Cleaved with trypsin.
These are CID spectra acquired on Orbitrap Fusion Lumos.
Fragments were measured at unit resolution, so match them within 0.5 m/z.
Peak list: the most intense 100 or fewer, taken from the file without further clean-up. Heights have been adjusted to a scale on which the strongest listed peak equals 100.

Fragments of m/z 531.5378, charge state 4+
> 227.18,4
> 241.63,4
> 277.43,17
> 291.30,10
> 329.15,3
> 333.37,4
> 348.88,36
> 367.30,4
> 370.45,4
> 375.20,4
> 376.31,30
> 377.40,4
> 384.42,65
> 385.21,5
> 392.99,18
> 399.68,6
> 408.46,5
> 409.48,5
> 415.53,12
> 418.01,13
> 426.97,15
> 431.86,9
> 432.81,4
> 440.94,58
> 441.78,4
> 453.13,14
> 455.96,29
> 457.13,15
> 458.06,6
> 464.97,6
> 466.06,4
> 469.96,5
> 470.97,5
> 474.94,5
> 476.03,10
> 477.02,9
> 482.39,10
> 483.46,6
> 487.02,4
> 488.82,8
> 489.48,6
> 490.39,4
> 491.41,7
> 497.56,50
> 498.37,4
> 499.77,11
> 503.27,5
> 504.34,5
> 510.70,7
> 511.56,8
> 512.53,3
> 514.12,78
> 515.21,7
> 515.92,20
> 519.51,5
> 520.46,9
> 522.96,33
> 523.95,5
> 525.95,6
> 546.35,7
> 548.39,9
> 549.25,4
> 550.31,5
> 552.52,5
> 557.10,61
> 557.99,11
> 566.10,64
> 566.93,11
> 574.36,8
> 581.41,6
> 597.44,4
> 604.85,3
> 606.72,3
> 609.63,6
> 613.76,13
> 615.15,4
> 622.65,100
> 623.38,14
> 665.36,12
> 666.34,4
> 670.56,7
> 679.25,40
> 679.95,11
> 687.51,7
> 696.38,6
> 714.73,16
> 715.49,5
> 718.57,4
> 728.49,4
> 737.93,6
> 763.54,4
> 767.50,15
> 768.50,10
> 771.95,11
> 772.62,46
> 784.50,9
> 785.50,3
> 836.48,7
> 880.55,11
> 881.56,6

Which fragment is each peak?
622.65: y8++ | 384.42: b5++ | 566.10: y7++ | 440.94: b6++ | 497.56: b7++ | 679.25: y9++ | 348.88: b4++ | 376.31: y1+ | 392.99: y5++ | 714.73: y10++ | 767.50: b5+ or y5-NH3+ | 453.13: y9+++ | 415.53: y8+++ | 880.55: b6+ | 771.95: y11++ | 291.30: b3++ | 482.39: b2+ | 784.50: y5+ | 687.51: y4+ | 696.38: b4+ | 581.41: b3+ | 881.56: b6+ 13C | 550.31: y3+ | 377.40: y1+ 13C | 367.30: b1+ | 785.50: y5+ 13C

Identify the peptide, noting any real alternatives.
(+229.16)-HDVDALLW(+31.99)QPHSSK(+229.16)
P(correct): 0.90

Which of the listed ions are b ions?
b1, b2, b3, b4, b5, b6 and b7.

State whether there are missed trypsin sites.
Zero.

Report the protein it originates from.
NudC domain-containing protein 1 (NUDCD1, Q96RS6), residues 459 to 472.

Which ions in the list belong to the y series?
y1, y3, y4, y5, y7, y8, y9, y10 and y11.